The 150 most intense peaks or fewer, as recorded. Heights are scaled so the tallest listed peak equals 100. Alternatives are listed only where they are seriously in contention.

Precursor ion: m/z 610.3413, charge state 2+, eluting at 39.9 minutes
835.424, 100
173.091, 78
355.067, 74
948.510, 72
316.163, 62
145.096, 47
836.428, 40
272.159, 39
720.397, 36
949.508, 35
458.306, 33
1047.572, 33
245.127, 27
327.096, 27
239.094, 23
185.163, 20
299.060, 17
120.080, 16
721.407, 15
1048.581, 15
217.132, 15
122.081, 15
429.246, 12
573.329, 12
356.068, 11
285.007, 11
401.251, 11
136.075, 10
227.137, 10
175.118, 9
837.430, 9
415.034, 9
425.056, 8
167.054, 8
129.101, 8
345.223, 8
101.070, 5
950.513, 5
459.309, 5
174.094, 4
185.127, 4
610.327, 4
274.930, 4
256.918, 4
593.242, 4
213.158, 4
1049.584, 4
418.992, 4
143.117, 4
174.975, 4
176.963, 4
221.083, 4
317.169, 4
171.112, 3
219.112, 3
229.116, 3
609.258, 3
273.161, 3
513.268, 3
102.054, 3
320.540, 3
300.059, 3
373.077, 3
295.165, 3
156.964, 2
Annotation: [(175.118, "y1 +R"), (345.223, "y3 +GL"), (458.306, "y4 +I"), (573.329, "y5 +D"), (720.397, "y6 +F"), (835.424, "y7 +D"), (948.510, "y8 +I"), (1047.572, "y9 +V"), (173.091, "b2 +TA"), (272.159, "b3 +V"), (145.096, "a2"), (143.117, "internal-AV-CO"), (171.112, "internal-AV"), (185.163, "internal-VI-CO"), (213.158, "internal-VI"), (229.116, "internal-ID"), (120.080, "F immonium"), (174.094, "b2+i"), (273.161, "b3+i"), (459.309, "y4+i"), (836.428, "y7+i"), (837.430, "y7+2i"), (949.508, "y8+i"), (950.513, "y8+2i"), (1048.581, "y9+i"), (1049.584, "y9+2i")]
Best hit: TAVIDFDIGLR
Certainty: 90%
Precursor error: +5.9 ppm | Cleavages seen: 8 of 10 | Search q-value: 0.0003 | From protein: Septum site-determining protein MinD (VC_1960, Q9KQN8) | Position in protein: 40-50 | Taxon: Vibrio cholerae | Precursor neutral mass: 1218.668 Da | Stretches of unproven order: T1-A2, G9-L10

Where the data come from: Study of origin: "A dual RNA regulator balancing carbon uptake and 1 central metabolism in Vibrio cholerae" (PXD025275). Source species: Vibrio cholerae O1 biovar El Tor str. N16961. The sample: material: cell lysate immunoprecipitate; genotype: wild type with empty vector control; treatment: anti-FLAG pull-down; medium: LB; time: mid-log phase. Protease for the digest: trypsin. Fragmentation: HCD; instrument: Q Exactive Plus.